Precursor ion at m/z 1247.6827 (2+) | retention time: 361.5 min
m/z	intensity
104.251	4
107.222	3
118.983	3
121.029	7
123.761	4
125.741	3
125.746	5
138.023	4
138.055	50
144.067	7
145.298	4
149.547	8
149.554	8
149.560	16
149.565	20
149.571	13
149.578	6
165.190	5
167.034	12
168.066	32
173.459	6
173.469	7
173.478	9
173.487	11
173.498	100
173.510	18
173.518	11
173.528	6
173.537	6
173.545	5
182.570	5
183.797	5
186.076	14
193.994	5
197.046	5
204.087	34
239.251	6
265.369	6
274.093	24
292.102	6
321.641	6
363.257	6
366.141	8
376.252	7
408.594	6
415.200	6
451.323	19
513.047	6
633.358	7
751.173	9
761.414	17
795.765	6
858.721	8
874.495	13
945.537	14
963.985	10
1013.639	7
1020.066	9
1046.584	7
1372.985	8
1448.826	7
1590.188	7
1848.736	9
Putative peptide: [+304.2071]-AQEQLATALQNLEEAEK[+304.2071] (0.90)
Mods: a TMTpro tag on the N-terminus and a TMTpro tag on K17
Calculated mass: 2493.3572 Da
Error: -2.5 ppm
Backbone bonds with an ion: 7 of 16
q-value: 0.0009
Species: Mus musculus
Precursor neutral mass: 2493.351 Da
Stretches of unproven order: Q2-E3, A8-E16
Peak labels: 451.323 [y1], 761.414 [b4], 945.537 [b6], 874.495 [b5], 633.358 [b3], 376.252 [b1], 1046.584 [b7]

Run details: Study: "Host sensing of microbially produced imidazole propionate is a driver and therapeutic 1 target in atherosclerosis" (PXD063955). Organism(s): Mus musculus. Digested with trypsin. Fragmentation: HCD; instrument: Orbitrap Fusion.